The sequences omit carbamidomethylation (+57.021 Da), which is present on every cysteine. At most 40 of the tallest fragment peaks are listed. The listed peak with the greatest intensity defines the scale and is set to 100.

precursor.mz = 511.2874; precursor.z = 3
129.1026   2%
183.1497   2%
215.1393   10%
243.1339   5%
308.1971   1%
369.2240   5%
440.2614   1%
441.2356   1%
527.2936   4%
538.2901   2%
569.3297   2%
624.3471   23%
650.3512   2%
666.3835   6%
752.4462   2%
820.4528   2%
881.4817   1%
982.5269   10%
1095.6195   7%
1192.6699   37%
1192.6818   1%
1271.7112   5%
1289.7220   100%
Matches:
1) LEPPITEKPSAPPR - 99%
Error: -0.1 ppm; Share of listed intensity explained: 96%; Cleavages seen: 10 of 13; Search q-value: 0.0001; Observed mass: 1530.840 Da; Order taken from the database: L1-E2, P12-R14
What each peak is:
1289.72: y12
1192.67: y11
624.35: y6
215.14: a2
982.53: y9
1095.62: y10
666.38: PPITEK internal
243.13: b2
1271.71: y12-H2O
369.22: y3
527.29: y5
538.29: b10-NH3 2+
752.45: y7
569.33: PITEK internal
881.48: y8
440.26: y4
308.20: PPI internal
441.24: PITE internal

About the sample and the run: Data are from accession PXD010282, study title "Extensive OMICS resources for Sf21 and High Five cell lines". The study's record names Spodoptera frugiperda and Trichoplusia ni. Experimental condition: strain: High Five; material: cells; extract: tryptic peptides, high pH reversed-phase prefractionated; method: MaxQuant Andromeda peak list, HCD FTMS. The digesting enzyme was trypsin. The software merged each recognised isotope cluster into one peak at charge 1.